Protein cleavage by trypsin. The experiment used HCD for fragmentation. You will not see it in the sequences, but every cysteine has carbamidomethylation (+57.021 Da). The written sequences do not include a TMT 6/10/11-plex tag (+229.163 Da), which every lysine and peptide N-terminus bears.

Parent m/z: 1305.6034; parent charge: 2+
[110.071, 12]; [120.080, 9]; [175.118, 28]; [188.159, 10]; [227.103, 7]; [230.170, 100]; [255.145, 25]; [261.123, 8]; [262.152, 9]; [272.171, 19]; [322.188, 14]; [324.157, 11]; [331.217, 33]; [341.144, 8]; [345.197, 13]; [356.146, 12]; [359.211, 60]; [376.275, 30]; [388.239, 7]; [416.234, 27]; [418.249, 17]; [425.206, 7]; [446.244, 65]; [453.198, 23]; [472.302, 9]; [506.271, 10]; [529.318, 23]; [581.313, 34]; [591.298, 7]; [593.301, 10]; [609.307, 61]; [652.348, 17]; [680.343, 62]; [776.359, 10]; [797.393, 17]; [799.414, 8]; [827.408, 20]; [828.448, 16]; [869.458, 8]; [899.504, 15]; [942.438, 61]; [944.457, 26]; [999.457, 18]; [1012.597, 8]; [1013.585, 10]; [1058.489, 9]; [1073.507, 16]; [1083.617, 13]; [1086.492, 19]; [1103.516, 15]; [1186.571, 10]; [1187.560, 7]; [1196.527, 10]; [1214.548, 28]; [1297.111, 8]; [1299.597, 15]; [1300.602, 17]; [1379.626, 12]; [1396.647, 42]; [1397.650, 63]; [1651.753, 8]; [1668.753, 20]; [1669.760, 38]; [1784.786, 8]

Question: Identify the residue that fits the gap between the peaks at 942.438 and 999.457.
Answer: The interval measures 57.019 and matches glycine (G), residue mass 57.021.

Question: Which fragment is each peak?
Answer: 175.12 y1 +R; 272.17 y2 +P; 506.27 y4 +FS; 593.30 y5 +S; 797.39 y7 +GF; 944.46 y8 +F; 1073.51 y9 +E; 1299.60 y11 +PE; 1396.65 y12 +P; 1668.75 y15 +GSQ; 359.21 b1 +E; 446.24 b2 +S; 609.31 b3 +Y; 680.34 b4 +A; 827.41 b5 +F; 942.44 b6 +D; 999.46 b7 +G; 1086.49 b8 +S; 1214.55 b9 +Q; 255.15 y2-NH3; 1379.63 y12-NH3; 591.30 b3-H2O; 1196.53 b9-H2O; 331.22 a1; 418.25 a2; 581.31 a3; 652.35 a4; 799.41 a5; 1058.49 a8; 227.10 int(PE); 324.16 int(PPE); 356.15 int(PEE); 453.20 int(PPEE); 120.08 immonium F; 230.17 cleaved tag; 1300.60 y11 isotope; 1397.65 y12 isotope; 1669.76 y15 isotope

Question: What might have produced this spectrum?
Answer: ESYAFDGSQPPEEFGFSFSPR
Match confidence: 99%

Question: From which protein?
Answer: HCLS1-associated protein X-1 (Hax1, O35387, Mus musculus), residues 51 to 71.

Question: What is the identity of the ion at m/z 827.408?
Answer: It is b5 at m/z 827.408: the first 5 residues (ESYAF), charge 1+.

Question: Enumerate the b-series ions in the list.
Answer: b1, b2, b3, b4, b5, b6, b7, b8 and b9.